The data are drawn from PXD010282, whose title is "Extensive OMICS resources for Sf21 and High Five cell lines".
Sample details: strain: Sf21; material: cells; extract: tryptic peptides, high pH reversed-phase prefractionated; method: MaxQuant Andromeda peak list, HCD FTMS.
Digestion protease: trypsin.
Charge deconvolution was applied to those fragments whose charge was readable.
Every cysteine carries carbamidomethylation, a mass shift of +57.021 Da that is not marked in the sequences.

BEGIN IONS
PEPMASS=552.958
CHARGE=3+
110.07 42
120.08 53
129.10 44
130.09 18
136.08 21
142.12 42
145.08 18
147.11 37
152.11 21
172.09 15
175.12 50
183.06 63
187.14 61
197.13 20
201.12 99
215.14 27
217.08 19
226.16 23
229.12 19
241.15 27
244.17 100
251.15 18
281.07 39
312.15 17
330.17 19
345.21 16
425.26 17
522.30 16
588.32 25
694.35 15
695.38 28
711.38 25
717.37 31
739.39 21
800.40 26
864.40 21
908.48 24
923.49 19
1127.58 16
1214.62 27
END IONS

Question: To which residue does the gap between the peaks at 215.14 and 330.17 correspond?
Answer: The residue matching the gap of 115.03 is aspartate (D), residue mass 115.03.

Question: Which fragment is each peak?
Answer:
- 147.11: y1 +K
- 244.17: y2 +P
- 345.21: y3 +T
- 695.38: y6 +HNV
- 923.49: y8 +DL
- 1127.58: y10 +GF
- 1214.62: y11 +S
- 215.14: b2 +LT
- 330.17: b3 +D
- 129.10: y1-H2O
- 130.09: y1-NH3
- 226.16: y2-H2O
- 197.13: b2-H2O
- 312.15: b3-H2O
- 187.14: a2
- 201.12: internal-IS
- 217.08: internal-TD
- 229.12: internal-DI
- 251.15: internal-LH
- 110.07: imm H
- 120.08: imm F

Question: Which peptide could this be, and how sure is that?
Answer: LTDISGFDLHNVTPK
Estimated confidence: 0.99
Close rivals: none in contention

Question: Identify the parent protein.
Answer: Uncharacterized protein LOC118267429 isoform X1 (LOC118267429, A0A9R0D1Y8, Spodoptera frugiperda), residues 578 to 592; it is shared, with other genes numbering 1.